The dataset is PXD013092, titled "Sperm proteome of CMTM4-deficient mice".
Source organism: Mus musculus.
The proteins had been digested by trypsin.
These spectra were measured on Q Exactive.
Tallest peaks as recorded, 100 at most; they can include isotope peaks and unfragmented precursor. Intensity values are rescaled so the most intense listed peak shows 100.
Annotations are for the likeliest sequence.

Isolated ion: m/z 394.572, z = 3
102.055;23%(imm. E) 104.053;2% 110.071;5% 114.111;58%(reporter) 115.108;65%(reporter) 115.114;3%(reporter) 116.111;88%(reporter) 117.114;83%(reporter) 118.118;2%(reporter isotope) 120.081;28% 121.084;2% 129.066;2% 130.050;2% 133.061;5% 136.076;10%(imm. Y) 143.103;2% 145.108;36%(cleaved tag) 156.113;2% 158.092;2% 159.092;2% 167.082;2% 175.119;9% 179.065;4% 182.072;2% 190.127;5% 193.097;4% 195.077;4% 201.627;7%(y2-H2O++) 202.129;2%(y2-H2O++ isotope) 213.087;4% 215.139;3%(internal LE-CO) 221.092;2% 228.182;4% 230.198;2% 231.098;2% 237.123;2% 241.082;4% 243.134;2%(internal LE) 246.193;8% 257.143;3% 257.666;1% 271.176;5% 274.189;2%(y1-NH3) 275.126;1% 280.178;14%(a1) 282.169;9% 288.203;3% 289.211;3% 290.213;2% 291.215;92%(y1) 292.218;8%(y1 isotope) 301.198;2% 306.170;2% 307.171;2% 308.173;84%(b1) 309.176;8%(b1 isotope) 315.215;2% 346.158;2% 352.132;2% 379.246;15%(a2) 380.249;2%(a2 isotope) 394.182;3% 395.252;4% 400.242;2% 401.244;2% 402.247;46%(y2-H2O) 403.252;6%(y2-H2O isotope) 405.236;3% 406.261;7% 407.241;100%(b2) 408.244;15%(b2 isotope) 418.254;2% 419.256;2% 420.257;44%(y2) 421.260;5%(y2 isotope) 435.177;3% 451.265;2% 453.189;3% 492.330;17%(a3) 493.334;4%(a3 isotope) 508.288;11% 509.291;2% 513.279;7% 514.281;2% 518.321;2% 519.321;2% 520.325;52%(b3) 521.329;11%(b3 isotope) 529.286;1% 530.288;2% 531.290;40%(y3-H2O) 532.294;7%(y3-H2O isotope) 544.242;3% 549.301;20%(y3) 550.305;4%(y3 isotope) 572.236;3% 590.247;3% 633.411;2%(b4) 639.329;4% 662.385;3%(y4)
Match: (itraq4)-YVLLEEK(itraq4) - 0.99
Elemental formula: C50[13C]6H92N10[15N]2O15
Calculated mass: 1180.6947 Da
Explained intensity: 81%
Bond coverage: 6 of 6
Protein's organism: Mus musculus
Residues whose order the peaks leave open: none